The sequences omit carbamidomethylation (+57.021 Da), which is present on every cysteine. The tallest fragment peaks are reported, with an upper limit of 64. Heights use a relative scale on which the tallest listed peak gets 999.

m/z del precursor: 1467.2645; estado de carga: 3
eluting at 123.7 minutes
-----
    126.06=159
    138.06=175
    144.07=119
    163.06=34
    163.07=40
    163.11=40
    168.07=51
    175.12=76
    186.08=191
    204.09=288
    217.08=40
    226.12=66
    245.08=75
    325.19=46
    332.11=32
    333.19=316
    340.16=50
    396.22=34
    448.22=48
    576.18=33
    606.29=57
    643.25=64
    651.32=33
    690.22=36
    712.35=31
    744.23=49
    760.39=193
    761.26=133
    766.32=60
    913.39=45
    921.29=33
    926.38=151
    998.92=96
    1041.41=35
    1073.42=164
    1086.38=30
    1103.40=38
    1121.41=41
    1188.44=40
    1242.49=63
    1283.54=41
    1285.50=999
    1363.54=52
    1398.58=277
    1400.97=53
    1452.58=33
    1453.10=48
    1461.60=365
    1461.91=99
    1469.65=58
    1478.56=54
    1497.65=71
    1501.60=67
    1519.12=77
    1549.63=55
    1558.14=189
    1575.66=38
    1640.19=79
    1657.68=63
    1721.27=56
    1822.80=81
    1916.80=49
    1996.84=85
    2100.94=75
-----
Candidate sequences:
#1 DESDENACTVELDPNRAPDCDPNQCVLPDCFCSADGTR (secure)
Mods: only the fixed ones
Theoretical neutral mass: 4398.7464 Da
Bond coverage: 24 of 37
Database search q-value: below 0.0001
What each peak is: 1285.50 y11 | 1461.60 y25 2+ | 333.19 y3 | 1398.58 y12 | 1558.14 b27 2+ | 1073.42 y9 | 761.26 b7 | 998.92 y17 2+ | 1996.84 y17 | 1640.19 y28 2+ | 1519.12 y26 2+ | 175.12 y1 | 245.08 b2 | 1497.65 y13 | 1501.60 b26 2+ | 643.25 y11 2+ | 1657.68 y14 | 1242.49 y21 2+ | 766.32 y7 | 606.29 y6 | 1549.63 b27-NH3 2+ | 1478.56 b13 | 1363.54 b12 | 340.16 internal PNQ | 744.23 b7-NH3 | 1916.80 b17 | 448.22 y4 | 1453.10 y25-NH3 2+ | 913.39 y8 | 1121.41 b10 | 1188.44 y10 | 217.08 a2 | 1575.66 y27 2+ | 1103.40 b10-H2O | 690.22 b6 | 651.32 internal PNRAPD | 576.18 b5 | 921.29 b8 | 332.11 b3 | 712.35 internal PNQCVL

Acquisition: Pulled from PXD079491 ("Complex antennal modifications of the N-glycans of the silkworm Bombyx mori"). The sample was obtained from Bombyx mori. Recorded for this sample: extract: HILIC glycopeptide enrichment, trypsin in-solution digest. The proteins underwent trypsin digestion. Fragmentation was carried out by HCD, with Q Exactive HF as the instrument.